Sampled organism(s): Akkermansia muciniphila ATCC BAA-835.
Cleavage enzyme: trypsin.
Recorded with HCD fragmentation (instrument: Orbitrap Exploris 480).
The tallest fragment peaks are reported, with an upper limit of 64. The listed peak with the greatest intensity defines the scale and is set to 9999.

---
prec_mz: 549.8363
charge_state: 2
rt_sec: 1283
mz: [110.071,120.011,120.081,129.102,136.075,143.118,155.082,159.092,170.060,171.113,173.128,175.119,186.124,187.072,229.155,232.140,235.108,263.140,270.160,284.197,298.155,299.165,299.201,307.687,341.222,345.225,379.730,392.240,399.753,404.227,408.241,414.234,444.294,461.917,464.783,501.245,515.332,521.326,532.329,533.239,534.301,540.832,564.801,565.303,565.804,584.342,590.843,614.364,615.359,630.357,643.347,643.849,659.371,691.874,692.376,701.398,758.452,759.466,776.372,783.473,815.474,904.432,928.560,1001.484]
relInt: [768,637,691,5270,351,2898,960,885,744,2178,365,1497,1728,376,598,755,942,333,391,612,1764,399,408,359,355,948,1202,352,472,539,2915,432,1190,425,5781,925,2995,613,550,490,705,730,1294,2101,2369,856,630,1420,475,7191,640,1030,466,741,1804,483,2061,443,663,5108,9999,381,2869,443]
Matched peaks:
175.119 y1 +R
232.140 y2 +G
345.225 y3 +I
444.294 y4 +V
515.332 y5 +A
630.357 y6 +D
758.452 y7 +K
379.730 y7^2
815.474 y8 +G
408.241 y8^2
928.560 y9 +L
464.783 y9^2
521.326 y10^2 +L
171.113 b2 +GL
284.197 b3 +L
341.222 b4 +G
584.342 b6 +KD
143.118 a2
540.832 precursor-H2O^2
186.124 internal GK
187.072 internal DA
414.234 internal LGKD
Proposed sequence: GLLGKDAVIGR
P(correct): 0.99
Theoretical neutral mass: 1097.6557 Da
Precursor mass error: +2.1 ppm
Intensity explained: 55%
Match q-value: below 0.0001
Measured neutral mass: 1097.658 Da